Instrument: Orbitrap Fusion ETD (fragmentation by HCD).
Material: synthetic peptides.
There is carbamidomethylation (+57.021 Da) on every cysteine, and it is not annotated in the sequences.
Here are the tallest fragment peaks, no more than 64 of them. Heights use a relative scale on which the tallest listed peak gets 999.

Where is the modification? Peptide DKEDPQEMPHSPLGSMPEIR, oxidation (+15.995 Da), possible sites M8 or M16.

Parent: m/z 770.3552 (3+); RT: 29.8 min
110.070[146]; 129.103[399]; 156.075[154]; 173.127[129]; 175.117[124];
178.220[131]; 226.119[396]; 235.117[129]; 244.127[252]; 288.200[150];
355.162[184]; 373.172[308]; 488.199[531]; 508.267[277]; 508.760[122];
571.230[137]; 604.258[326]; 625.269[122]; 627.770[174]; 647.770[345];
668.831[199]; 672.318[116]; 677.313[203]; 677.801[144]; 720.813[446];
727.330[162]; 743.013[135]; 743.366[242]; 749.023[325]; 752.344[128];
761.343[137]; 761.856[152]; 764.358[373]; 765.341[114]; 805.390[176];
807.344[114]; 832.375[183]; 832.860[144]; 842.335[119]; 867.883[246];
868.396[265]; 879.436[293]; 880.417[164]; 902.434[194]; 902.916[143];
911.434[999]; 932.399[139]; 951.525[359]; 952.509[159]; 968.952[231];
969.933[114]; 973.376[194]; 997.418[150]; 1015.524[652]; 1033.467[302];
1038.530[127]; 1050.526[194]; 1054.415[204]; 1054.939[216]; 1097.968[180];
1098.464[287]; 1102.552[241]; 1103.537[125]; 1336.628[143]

Position of the modification: M16. Written out: DKEDPQEMPHSPLGSM(+15.99)PEIR. A fit to b10++ at 604.258, b11++ at 647.770 and y9 at 1015.524 is obtained with M16 and not with M8.

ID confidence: 0.99
Peaks accounted for: [(911.434, "y16++"), (1015.524, "y9"), (488.199, "b4"), (226.119, "b2-H2O"), (764.358, "precursor-H2O+++"), (951.525, "y9-CH4SO"), (647.770, "b11++"), (604.258, "b10++"), (749.023, "precursor-CH4SO+++"), (373.172, "b3"), (1033.467, "y18++"), (879.436, "y16-CH4SO++"), (508.267, "y9++"), (244.127, "b2"), (1102.552, "y10"), (968.952, "y17++"), (668.831, "y12++"), (973.376, "b8"), (902.434, "y16-H2O++"), (355.162, "b3-H2O"), (805.390, "y7"), (288.200, "y2"), (110.070, "imm(H)"), (1336.628, "y12"), (902.916, "y16-NH3++"), (235.117, "PH internal"), (1103.537, "y10 isotope"), (175.117, "y1"), (508.760, "y9++ isotope"), (842.335, "b7")]